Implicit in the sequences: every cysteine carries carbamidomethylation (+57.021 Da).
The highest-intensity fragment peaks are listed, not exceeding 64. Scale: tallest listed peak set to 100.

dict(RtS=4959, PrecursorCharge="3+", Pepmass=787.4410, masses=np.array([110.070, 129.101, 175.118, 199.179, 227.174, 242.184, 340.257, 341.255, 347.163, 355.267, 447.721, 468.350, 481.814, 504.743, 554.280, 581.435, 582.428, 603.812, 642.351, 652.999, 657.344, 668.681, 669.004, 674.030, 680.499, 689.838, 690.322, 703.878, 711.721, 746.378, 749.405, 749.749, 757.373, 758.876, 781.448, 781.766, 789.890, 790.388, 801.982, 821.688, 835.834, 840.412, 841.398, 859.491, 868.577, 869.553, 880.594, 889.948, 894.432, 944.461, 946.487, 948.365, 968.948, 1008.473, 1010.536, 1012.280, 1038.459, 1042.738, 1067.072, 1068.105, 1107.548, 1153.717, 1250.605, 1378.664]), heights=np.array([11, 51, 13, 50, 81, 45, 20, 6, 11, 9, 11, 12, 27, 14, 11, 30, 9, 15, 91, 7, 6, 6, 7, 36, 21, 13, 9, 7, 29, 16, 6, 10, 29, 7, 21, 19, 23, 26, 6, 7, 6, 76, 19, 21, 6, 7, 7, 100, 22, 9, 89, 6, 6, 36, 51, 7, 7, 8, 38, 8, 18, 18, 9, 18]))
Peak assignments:
y17++: 889.948
y6: 642.351
y18++: 946.487
b2: 227.174
y16++: 840.412
y19++: 1010.536
a2: 199.179
int(IK): 242.184
y20++: 1067.072
y9: 1008.473
y19+++: 674.030
b5: 581.435
y7: 757.373
y20+++: 711.721
y15++ isotope: 790.388
y15++: 789.890
y8: 894.432
prec-NH3+++: 781.448
b16++: 859.491
b6: 680.499
b3: 340.257
y10: 1107.548
y13: 1378.664
b11: 1153.717
y14++: 746.378
y11++: 603.812
y9++: 504.743
y1: 175.118
y13++: 689.838
b4: 468.350
y3: 347.163
y10++: 554.280
Imm-H: 110.070
y8++: 447.721
int(IIK): 355.267
b15++: 801.982
b8: 868.577
int(KLV): 341.255
Candidate peptides:
1. LIIKLVTSIGDVVNHDPVVGDR at M+1 (0.90)
Molecular formula: C105H179N29O32
Theoretical neutral mass: 2358.3271 Da
Share of listed intensity explained: 81%
Bond coverage: 16 of 21
Organism: Homo sapiens
Stretches of unproven order: G10-D11, P17-V19, G20-D21

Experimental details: The sample was prepared from Homo sapiens. Protease used: trypsin. These are HCD spectra.